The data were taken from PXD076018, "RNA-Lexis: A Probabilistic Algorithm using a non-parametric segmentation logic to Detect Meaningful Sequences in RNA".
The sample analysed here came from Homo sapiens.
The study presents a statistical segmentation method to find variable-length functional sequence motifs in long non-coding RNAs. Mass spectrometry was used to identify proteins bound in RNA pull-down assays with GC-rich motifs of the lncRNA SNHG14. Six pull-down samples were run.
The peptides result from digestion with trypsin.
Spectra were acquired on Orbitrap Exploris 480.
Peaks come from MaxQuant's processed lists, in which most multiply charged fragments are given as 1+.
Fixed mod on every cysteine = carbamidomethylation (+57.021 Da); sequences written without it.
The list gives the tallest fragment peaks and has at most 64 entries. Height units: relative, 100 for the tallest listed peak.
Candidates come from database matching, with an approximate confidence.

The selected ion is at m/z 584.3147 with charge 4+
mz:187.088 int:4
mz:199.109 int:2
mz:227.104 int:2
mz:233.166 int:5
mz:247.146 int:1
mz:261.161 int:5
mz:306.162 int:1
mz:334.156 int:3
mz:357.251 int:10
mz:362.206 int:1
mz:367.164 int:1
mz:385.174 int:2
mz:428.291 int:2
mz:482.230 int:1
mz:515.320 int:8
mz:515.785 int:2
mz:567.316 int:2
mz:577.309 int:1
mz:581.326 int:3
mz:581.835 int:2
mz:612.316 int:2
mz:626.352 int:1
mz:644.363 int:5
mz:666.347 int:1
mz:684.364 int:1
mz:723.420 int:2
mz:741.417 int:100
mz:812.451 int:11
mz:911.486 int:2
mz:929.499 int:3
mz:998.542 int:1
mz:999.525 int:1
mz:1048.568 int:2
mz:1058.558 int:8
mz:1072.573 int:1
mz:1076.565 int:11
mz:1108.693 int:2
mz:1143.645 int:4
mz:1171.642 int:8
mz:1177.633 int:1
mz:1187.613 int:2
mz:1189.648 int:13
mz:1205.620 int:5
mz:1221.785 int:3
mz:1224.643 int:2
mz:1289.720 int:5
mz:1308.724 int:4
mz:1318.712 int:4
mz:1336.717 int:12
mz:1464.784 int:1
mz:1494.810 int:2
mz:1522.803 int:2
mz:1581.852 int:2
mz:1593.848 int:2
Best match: ESKKEDLVFIFWAPESAPLK
Confidence in the match: 0.99
Molecular formula: C111H168N24O31
Observed mass: 2333.230 Da
Ion assignments:
| m/z | ion |
|---|---|
| 357.25 | y3 |
| 428.29 | y4 |
| 515.32 | y5 |
| 644.36 | y6 |
| 741.42 | y7 |
| 812.45 | y8 |
| 998.54 | y9 |
| 929.50 | b8 |
| 1076.57 | b9 |
| 1189.65 | b10 |
| 1336.72 | b11 |
| 1522.80 | b12 |
| 1593.85 | b13 |
| 626.35 | y6-H2O |
| 362.21 | y7-H2O(2+) |
| 911.49 | b8-H2O |
| 1058.56 | b9-H2O |
| 1171.64 | b10-H2O |
| 1318.71 | b11-H2O |
| 1048.57 | a9 |
| 1308.72 | a11 |
| 1494.81 | a12 |
| 199.11 | int PE-CO |
| 227.10 | int PE |
| 233.17 | int FI-CO |
| 247.15 | int VF |
| 261.16 | int FI |
| 306.16 | int FW-CO |
| 334.16 | int FW |
| 385.17 | int APES |
| 482.23 | int PESAP |